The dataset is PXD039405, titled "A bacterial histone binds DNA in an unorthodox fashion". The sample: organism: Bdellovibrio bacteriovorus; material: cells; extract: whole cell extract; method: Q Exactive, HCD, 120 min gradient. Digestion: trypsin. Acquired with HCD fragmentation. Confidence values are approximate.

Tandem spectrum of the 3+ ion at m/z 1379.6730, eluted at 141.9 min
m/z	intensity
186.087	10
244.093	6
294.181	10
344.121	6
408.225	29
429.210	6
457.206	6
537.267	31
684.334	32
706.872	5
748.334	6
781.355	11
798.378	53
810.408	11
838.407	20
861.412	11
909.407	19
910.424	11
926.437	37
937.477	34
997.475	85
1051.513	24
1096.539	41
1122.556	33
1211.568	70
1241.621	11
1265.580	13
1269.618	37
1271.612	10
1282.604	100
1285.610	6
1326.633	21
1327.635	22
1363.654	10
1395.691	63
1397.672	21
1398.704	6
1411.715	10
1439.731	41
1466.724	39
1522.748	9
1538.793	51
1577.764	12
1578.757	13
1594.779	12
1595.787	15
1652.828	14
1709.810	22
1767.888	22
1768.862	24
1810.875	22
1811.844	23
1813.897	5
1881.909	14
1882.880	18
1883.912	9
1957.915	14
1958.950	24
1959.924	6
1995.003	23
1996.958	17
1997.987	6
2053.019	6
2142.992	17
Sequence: LSNESGLHVNAFGLVNDGGIGQFTDQALADVAQNFENFK [almost certain, 99%]
Modifications: none
Formula: C182H274N50O61
Protein match: Transglycosylase SLT domain-containing protein (B9G79_05610, A0A1Z3N6Q1)
Position in protein: 231-269
Organism: Bdellovibrio bacteriovorus
Identified fragments: internal NA 186.087 | internal NE 244.093 | y2 294.181 | internal NDGG 344.121 | y3 408.225 | y4 537.267 | y5 684.334 | y6-NH3 781.355 | y6 798.378 | a8 810.408 | b8 838.407 | y7-NH3 909.407 | y7 926.437 | b9 937.477 | y8 997.475 | b10 1051.513 | y9 1096.539 | b11 1122.556 | y10 1211.568 | a12 1241.621 | y11-NH3 1265.580 | b12 1269.618 | y11 1282.604 | b13 1326.633 | b26-NH3++ 1327.635 | y12 1395.691 | y26-NH3++ 1397.672 | b14 1439.731 | y13 1466.724 | b15 1538.793 | y14-NH3 1577.764 | y14-NH3 13C 1578.757 | y14 1594.779 | y14 13C 1595.787 | b16 1652.828 | y15 1709.810 | b17 1767.888 | y16 1810.875 | b19 1881.909 | y17 1957.915 | y37-H2O++ 1959.924 | b20 1995.003 | y19 2142.992